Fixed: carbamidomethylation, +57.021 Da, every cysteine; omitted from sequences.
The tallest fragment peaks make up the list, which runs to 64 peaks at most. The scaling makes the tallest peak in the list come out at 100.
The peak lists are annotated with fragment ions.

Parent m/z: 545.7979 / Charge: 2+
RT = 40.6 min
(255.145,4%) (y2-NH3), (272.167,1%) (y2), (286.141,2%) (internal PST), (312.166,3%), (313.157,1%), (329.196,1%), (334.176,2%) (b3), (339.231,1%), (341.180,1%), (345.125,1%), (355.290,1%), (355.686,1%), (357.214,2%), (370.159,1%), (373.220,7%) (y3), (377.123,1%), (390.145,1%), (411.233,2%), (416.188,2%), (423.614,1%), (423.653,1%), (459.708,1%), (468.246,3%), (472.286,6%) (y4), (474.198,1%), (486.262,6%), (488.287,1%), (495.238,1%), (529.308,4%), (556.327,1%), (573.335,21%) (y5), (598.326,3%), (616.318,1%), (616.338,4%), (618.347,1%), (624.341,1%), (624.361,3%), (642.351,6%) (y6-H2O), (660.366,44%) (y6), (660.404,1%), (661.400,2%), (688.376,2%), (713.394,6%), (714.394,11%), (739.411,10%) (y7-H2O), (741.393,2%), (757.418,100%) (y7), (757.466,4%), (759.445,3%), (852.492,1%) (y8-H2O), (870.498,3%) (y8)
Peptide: GYLPSTVTPR
Confidence: 99%
PTMs: none; Precursor mass error: -0.6 ppm; Bond coverage: 7 of 9; Neutral mass: 1089.581 Da; Order taken from the database: G1-Y2, P9-R10

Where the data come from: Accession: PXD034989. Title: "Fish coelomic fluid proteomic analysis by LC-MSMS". Digestion: trypsin. The measurements were made on timsTOF Pro.